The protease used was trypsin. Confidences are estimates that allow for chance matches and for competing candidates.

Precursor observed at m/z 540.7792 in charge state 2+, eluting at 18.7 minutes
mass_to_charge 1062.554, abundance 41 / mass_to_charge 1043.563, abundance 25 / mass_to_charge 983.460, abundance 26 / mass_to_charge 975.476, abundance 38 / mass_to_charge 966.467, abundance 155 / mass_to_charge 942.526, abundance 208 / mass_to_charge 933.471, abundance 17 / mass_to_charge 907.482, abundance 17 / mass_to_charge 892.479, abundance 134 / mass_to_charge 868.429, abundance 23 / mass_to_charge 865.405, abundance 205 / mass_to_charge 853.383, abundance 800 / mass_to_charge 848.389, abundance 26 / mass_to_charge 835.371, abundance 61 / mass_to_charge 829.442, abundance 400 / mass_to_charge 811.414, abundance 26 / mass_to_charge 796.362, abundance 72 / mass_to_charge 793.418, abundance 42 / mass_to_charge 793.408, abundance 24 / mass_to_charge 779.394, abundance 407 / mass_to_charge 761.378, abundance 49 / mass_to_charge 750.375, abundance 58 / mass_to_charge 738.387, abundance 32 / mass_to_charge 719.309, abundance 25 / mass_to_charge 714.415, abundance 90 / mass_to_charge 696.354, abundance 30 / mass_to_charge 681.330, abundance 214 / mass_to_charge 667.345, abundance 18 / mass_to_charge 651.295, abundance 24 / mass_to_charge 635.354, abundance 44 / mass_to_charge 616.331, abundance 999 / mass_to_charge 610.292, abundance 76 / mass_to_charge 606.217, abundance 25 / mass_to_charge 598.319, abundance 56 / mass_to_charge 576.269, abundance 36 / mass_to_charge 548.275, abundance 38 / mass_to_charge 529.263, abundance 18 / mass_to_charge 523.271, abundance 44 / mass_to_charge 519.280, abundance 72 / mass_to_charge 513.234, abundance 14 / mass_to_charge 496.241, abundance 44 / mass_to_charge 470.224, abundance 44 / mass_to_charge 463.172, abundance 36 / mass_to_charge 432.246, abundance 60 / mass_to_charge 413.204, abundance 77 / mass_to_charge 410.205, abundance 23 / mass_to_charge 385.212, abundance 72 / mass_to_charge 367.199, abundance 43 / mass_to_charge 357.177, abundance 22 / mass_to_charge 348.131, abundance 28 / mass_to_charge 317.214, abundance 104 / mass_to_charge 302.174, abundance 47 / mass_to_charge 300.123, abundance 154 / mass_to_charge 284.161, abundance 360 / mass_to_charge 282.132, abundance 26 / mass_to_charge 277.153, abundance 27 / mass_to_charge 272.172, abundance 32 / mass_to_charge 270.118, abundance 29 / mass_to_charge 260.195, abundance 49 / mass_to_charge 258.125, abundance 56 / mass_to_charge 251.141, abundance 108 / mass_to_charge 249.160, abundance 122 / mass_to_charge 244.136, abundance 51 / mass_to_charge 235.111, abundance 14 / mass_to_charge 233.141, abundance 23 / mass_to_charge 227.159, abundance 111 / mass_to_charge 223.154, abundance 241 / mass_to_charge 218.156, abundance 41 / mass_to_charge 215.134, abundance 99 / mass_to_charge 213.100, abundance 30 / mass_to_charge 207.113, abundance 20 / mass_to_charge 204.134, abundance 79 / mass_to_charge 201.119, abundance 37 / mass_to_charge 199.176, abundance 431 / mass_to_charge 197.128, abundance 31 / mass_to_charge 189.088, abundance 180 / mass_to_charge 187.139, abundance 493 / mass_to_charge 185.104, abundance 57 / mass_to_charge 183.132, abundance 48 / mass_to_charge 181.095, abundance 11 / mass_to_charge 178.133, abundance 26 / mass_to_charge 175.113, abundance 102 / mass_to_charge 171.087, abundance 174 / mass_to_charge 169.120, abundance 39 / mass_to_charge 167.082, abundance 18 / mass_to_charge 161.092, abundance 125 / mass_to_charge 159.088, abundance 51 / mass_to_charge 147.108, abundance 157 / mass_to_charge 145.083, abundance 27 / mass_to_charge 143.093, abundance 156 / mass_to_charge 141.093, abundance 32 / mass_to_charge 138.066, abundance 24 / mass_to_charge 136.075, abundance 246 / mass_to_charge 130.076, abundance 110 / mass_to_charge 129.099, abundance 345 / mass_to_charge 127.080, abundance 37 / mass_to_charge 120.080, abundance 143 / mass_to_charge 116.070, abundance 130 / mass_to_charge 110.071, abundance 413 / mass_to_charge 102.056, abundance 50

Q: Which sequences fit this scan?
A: STLYPSDLGK
Match probability: 90%
Could also be: none

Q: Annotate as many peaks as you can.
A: 136.075 immonium Y, 161.092 a2+, 189.088 b2+, 204.134 y2+, 251.141 y5-H2O++, 284.161 b3-H2O+, 302.174 b3+, 413.204 internal PSDL, 432.246 y4+, 470.224 internal PSDLG, 519.280 y5+, 598.319 y6-H2O+, 616.331 y6+, 761.378 y7-H2O+, 779.394 y7+, 892.479 y8+

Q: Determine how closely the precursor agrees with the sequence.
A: Using the theoretical m/z of 540.7822, one obtains an error of -5.6 ppm.

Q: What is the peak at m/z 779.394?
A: You are looking at y7+ at m/z 779.394, which corresponds to the last 7 residues (YPSDLGK), charge 1+.